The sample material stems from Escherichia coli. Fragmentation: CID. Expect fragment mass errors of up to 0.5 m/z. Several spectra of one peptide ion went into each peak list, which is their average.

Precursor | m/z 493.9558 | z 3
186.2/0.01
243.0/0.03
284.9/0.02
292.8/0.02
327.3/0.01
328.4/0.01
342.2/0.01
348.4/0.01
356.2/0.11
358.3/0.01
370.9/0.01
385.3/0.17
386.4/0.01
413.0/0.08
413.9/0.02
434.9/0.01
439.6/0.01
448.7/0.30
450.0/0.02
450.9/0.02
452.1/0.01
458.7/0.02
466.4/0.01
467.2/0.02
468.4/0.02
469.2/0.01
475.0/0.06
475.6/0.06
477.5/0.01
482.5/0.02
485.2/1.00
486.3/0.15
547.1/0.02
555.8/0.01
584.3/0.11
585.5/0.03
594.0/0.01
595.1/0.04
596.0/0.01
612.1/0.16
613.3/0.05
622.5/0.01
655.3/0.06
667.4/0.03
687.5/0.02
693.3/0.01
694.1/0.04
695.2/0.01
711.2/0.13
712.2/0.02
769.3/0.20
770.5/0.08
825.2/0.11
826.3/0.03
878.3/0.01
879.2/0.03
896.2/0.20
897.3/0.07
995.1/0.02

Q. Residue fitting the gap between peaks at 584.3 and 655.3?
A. Spacing 71.0 -> alanine (A), residue mass 71.0.

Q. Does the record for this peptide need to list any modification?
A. No, nothing to report.

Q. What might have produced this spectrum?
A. VGVENLVNAVPQLK
Posterior probability: 0.99

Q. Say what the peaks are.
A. y5^2 = 292.8 | b7^2 = 356.2 | y7^2 = 385.3 | b8^2 = 413.0 | b9^2 = 448.7 | y4-H2O = 467.2 | y4 = 485.2 | y4 isotope = 486.3 | y5 = 584.3 | b6-NH3 = 595.1 | b6-NH3 isotope = 596.0 | b6 = 612.1 | y6 = 655.3 | b13^2 = 667.4 | b7 = 711.2 | b7 isotope = 712.2 | y7 = 769.3 | b8 = 825.2 | b8 isotope = 826.3 | b9 = 896.2 | b9 isotope = 897.3